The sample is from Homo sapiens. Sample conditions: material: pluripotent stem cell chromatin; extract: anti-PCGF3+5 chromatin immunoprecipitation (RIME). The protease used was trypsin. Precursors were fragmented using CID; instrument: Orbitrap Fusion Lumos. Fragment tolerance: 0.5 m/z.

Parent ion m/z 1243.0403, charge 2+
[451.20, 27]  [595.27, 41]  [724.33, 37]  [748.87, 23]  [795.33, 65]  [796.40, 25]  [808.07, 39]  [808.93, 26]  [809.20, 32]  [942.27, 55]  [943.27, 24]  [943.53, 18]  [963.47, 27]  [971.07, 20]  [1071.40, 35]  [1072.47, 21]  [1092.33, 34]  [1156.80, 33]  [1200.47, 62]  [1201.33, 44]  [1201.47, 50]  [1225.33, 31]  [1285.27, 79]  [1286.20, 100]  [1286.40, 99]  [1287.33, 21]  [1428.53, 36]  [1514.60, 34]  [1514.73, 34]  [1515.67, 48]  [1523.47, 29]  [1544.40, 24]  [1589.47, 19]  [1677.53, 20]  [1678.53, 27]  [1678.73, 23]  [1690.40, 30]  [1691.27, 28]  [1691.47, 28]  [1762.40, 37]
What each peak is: b10 1285.27, y5 795.33, y8 1200.47, y6 942.27, y8+i 1201.33, y3 595.27, b6 808.07, y4 724.33, y7 1071.40, y11 1514.60, y16^2 1092.33, y17^2 1156.80, b13 1690.40, b13+i 1691.27, y1 451.20, b6+i 808.93, y5+i 796.40, y6+i 943.27, y11-H2O^2 748.87, y7+i 1072.47, y12 1677.53, b7 971.07
Peptide matches: {"(ac)-MEDM(ox)NEYSNIEEFAEGSK(tmtpro)": 0.70, "(ac)-M(ox)EDMNEYSNIEEFAEGSK(tmtpro)": 0.30}
Localization is not certain.
Observed mass: 2484.066 Da